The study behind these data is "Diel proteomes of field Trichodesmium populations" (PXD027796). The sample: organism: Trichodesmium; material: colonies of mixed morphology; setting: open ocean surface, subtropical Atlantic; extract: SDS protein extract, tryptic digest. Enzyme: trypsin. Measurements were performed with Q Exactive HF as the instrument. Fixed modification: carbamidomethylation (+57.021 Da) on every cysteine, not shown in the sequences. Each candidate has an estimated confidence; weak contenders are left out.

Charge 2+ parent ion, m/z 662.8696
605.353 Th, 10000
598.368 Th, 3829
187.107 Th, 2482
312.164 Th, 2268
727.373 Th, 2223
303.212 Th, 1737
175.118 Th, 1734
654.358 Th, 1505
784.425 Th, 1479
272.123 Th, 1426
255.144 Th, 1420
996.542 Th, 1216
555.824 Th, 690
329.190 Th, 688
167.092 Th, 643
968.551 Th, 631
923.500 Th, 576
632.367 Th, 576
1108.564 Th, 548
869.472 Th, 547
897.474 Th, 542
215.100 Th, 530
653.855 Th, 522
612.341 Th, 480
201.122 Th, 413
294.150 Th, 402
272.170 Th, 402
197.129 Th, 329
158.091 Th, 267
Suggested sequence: DVGLRADGIVGPR
Certainty: confident, 99%
Calculated mass: 1323.7259 Da
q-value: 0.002
Observed mass: 1323.725 Da
Ion assignments: 605.353 = y12++; 598.368 = y6; 187.107 = a2; 312.164 = y3-NH3; 727.373 = b7; 175.118 = y1; 654.358 = precursor-NH3++; 784.425 = y8; 272.123 = b3; 255.144 = y2-NH3; 996.542 = b10; 555.824 = y11++; 329.190 = y3; 968.551 = a10; 923.500 = y9-NH3; 897.474 = b9; 215.100 = b2; 653.855 = precursor-H2O++; 612.341 = b6; 272.170 = y2; 158.091 = y1-NH3